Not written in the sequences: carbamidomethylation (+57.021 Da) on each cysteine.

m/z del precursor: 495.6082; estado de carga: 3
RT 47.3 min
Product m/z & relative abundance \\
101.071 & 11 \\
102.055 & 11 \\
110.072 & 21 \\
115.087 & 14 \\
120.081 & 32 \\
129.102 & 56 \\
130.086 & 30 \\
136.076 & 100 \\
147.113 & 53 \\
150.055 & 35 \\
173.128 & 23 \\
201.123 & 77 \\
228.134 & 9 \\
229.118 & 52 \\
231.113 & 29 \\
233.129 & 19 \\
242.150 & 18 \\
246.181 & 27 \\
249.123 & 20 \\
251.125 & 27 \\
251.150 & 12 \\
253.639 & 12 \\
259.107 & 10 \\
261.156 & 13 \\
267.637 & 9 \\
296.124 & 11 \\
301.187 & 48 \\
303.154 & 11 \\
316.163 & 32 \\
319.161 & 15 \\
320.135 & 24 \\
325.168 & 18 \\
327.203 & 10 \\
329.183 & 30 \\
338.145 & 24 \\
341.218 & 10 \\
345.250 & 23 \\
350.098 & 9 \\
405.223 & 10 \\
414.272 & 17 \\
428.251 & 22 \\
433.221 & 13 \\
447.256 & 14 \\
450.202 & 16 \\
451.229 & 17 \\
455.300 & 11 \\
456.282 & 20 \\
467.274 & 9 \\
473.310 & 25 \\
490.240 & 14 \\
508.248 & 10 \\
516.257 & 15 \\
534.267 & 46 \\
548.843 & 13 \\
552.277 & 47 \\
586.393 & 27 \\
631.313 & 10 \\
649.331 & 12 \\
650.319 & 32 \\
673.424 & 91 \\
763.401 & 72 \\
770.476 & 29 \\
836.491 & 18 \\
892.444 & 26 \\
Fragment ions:
mz,ion
101.071,Q immonium
102.055,a1
110.072,H immonium
129.102,y1-H2O
130.086,y1-NH3
136.076,Y immonium
147.113,y1
173.128,y3^2+
201.123,SL internal
228.134,QV internal
242.150,LQ internal
246.181,y2
251.150,HL internal
267.637,b5-H2O^2+
316.163,b6-H2O^2+
320.135,b3-H2O
325.168,b6^2+
327.203,QVV internal
329.183,SLQ internal
338.145,b3
341.218,LQV internal
345.250,y3
428.251,SLQV internal
433.221,b4-H2O
451.229,b4
455.300,y4-H2O
456.282,y4-NH3
467.274,y8^2+
473.310,y4
534.267,b5-H2O
552.277,b5
586.393,y5
649.331,b6
673.424,y6
836.491,y7
Suggested sequence: EAHLTPYSLQVVK (almost certain)
Elemental formula: C68H109N17O20; Theoretical neutral mass: 1483.8035 Da; Mass error: -0.5 ppm; Protein match: Replication factor C subunit 1 (Rfc1, P35601); Species: Mus musculus; Precursor neutral mass: 1483.803 Da; Order not fixed by the main ion series: E1-H3

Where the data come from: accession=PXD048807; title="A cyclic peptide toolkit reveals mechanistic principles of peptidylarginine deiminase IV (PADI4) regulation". The analysed material came from Mus musculus. The study develops cyclic peptide modulators of the citrullinating enzyme PADI4. A biotinylated inert PADI4 binder (bio-PADI4_7) or its scrambled control was used to pull down PADI4 and its interacting proteins from mouse embryonic stem cells stably expressing human PADI4. The cells were grown in serum medium or in KSR/2i medium, which activates PADI4, in triplicate. Proteolytic enzyme: trypsin. Instrument used: Q Exactive. Fragmentation used: HCD.